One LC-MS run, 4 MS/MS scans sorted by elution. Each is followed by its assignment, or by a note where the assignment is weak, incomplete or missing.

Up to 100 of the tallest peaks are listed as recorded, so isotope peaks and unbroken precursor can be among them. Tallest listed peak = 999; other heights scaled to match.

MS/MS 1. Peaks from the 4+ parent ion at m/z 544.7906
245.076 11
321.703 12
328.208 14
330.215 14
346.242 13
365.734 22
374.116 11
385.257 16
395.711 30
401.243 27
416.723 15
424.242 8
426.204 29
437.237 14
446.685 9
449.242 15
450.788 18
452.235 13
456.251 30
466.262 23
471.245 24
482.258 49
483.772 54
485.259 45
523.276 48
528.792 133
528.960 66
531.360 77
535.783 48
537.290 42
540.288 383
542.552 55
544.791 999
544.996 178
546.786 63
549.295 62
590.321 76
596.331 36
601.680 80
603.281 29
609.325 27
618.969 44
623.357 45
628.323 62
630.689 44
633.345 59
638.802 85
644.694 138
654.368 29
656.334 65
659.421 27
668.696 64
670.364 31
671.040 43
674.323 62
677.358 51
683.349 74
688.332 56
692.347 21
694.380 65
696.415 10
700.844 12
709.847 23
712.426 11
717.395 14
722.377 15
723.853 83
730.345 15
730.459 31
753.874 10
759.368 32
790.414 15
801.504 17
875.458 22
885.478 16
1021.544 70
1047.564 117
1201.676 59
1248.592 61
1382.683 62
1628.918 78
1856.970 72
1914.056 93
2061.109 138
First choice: DEETVRKAM[Oxidation]EAVAAQGKAKK
P(correct): 99%
Competing matches: none found
Species: Camelus dromedarius
Peak identities: 245.076 = b2, 321.703 = y6-NH3++, 330.215 = y6++, 346.242 = y3, 365.734 = y7++, 374.116 = b3, 385.257 = GKAK internal, 401.243 = y8++, 426.204 = b11+++, 450.788 = y9++, 483.772 = y18++++, 528.792 = parent-CH4SO++++, 531.360 = y5, 540.288 = parent-H2O++++, 544.791 = parent++++, 601.680 = y17+++, 603.281 = b10++, 638.802 = b11++, 644.694 = y18+++, 659.421 = y6, 677.358 = b19+++, 688.332 = b12++, 723.853 = b13++, 730.345 = b6, 730.459 = y7, 759.368 = b14++, 801.504 = y8, 1914.056 = y18-H2O, 2061.109 = y19

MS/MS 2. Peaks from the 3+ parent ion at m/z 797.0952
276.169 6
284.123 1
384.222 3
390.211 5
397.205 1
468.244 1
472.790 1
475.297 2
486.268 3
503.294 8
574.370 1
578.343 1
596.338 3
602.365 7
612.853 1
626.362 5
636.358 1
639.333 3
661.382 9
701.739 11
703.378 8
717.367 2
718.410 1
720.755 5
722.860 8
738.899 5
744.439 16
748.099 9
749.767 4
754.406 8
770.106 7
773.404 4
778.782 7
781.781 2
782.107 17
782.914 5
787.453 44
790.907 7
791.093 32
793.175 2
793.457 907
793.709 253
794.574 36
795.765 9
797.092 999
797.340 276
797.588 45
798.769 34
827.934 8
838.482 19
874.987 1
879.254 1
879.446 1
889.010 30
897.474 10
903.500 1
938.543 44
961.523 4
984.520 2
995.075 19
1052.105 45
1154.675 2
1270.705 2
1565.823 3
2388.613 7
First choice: PGELAKHAVSEGTKAVTKYTSSK
P(correct): 60%
Competing matches: anything else [40%]
Peak identities: 284.123 = b3, 397.205 = b4, 468.244 = b5, 596.338 = b6, 639.333 = b13++, 703.378 = b14++, 738.899 = b15++, 791.093 = parent-H2O+++, 797.092 = parent+++, 897.474 = y17++, 903.500 = b9, 961.523 = y18++, 984.520 = y9, 1270.705 = y12

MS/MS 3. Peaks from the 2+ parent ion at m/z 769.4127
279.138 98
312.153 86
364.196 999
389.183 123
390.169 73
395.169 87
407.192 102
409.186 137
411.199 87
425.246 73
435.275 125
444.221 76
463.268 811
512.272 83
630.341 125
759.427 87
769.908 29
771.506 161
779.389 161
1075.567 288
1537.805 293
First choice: [Acetyl]-ALHVPKAPGFAQM[Oxidation]L
P(correct): 90%
Competing matches: none found
Species: Camelus dromedarius
Peak identities: 279.138 = y2, 364.196 = b3, 389.183 = y3-H2O, 390.169 = y3-NH3, 407.192 = y3, 435.275 = a4, 463.268 = b4, 630.341 = b12++, 779.389 = y7, 1075.567 = y10

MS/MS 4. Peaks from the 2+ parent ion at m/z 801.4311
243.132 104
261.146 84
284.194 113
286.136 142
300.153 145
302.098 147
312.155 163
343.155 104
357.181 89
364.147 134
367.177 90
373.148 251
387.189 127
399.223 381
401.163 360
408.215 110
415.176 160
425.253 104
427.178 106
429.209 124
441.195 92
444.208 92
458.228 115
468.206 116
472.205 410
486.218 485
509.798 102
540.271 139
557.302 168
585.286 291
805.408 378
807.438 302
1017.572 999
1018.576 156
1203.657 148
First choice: IAVDGEPLGRVSFEL
P(correct): 90%
Competing matches: none found
Peak identities: 243.132 = y2-H2O, 261.146 = y2, 284.194 = b3, 302.098 = DGE internal, 399.223 = b4, 408.215 = y3, 585.286 = b6, 807.438 = y7, 1017.572 = y9, 1018.576 = y9 isotope, 1203.657 = y11

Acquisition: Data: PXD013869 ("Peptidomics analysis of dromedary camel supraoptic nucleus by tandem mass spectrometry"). The origin of the sample is Camelus dromedarius. Supraoptic nucleus extracted in aqueous 2,5-dihydroxybenzoic acid; extracts pooled by season, fractionated on C18 HPLC (HFBA) every 2 min; selected fractions analysed by nano-LC (PepMap C18, formic acid/acetonitrile) MS/MS on Bruker Impact HD with CaptiveSpray. The sample: run type: fraction series; material: supraoptic nucleus; setting: summer; extract: aqueous 2,5-dihydroxybenzoic acid extract, C18 HPLC fraction. There was no protease digestion in this experiment. Instrument: impact HD.